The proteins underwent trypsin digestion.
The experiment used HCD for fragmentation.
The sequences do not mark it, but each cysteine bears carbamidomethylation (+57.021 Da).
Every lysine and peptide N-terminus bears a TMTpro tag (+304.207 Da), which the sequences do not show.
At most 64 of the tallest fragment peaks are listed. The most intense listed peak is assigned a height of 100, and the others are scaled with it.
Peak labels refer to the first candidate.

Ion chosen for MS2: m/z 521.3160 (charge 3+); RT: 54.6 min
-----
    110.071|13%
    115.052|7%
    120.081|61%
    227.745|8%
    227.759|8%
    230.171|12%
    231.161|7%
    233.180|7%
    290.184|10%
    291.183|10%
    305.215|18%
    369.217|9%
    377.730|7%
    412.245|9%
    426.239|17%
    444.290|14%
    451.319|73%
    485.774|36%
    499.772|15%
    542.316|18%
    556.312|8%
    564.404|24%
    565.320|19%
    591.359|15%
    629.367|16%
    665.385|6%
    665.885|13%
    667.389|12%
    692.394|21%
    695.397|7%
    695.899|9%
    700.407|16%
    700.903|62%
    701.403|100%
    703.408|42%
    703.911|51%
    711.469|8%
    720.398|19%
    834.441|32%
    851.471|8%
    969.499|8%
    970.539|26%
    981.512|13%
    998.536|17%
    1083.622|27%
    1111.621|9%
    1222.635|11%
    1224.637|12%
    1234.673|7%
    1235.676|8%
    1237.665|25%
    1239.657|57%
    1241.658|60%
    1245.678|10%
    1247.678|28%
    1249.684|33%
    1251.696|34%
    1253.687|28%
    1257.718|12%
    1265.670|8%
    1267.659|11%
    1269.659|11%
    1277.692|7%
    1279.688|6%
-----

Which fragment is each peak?
- y(1), 451.32
- y(2), 564.40
- y(3), 711.47
- b(1)^2, 231.16
- b(3)^2, 369.22
- b(4), 851.47
- b(4)^2, 426.24
- b(5), 998.54
- b(5)^2, 499.77
- b(6), 1111.62
- b(6)^2, 556.31
- y(6)-18, 1083.62
- y(6)-18^2, 542.32
- b(2)-17, 591.36
- b(3)-17, 720.40
- b(4)-17, 834.44
- b(5)-17, 981.51
- a(5), 970.54
- imm(F), 120.08
- tag ion, 305.22

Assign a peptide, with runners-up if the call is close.
RFENFIK
Match probability: 98%

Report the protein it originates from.
Mitochondrial ribonuclease P catalytic subunit (PRORP, O15091), residues 393 to 399.

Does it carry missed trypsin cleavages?
1, located after R1.

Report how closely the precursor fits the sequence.
The theoretical m/z is 521.3164, which gives an error of -0.7 ppm.

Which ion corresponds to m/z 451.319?
m/z 451.319 is y(1): the last residue (K), charge 1+.